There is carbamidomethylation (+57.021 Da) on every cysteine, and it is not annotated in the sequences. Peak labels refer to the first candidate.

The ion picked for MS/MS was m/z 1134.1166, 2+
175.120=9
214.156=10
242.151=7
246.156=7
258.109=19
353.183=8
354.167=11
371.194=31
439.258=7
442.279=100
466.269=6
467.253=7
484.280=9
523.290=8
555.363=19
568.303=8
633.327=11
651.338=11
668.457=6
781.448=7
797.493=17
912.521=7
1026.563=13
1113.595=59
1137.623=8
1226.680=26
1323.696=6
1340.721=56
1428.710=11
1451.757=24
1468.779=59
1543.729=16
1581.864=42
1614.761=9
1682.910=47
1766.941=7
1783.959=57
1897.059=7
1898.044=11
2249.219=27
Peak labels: 175.120 [y_1] | 246.156 [y_2] | 442.279 [y_4] | 555.363 [y_5] | 797.493 [y_7] | 912.521 [y_8] | 1026.563 [y_9] | 1113.595 [y_10] | 1226.680 [y_11] | 1340.721 [y_12] | 1468.779 [y_13] | 1581.864 [y_14] | 1682.910 [y_15] | 1783.959 [y_16] | 1897.059 [y_17] | 258.109 [b_2] | 371.194 [b_3] | 484.280 [b_4] | 1323.696 [y_12-NH3] | 1451.757 [y_13-NH3] | 1766.941 [y_16-NH3] | 353.183 [b_3-H2O] | 354.167 [b_3-NH3] | 466.269 [b_4-H2O] | 467.253 [b_4-NH3] | 568.303 [b_5-NH3] | 781.448 [b_7-H2O] | 1137.623 [b_10-NH3] | 214.156 [int LQ-CO] | 242.151 [int LQ]
Candidate peptides:
- QELLTTLQNLSNDELLPVAR - 99%
Formula: C98H167N27O34 | Bond coverage: 16 of 19 | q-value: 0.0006 | Observed mass: 2266.219 Da | Order not fixed by the main ion series: Q1-E2, E14-L15, P17-V18

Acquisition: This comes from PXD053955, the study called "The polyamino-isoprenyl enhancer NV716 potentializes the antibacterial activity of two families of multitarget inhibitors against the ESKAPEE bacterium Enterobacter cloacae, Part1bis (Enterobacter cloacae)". The specimen is from Enterobacter cloacae. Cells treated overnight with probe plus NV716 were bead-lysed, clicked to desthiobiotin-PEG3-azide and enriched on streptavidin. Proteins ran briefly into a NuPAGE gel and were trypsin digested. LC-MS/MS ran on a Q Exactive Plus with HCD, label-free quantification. The sample: strain: ATCC 23355; material: cell lysate; extract: streptavidin enrichment of click-labelled proteins. Protease used: trypsin. Note that the instrument was Q Exactive Plus. The software merged each recognised isotope cluster into one peak at charge 1.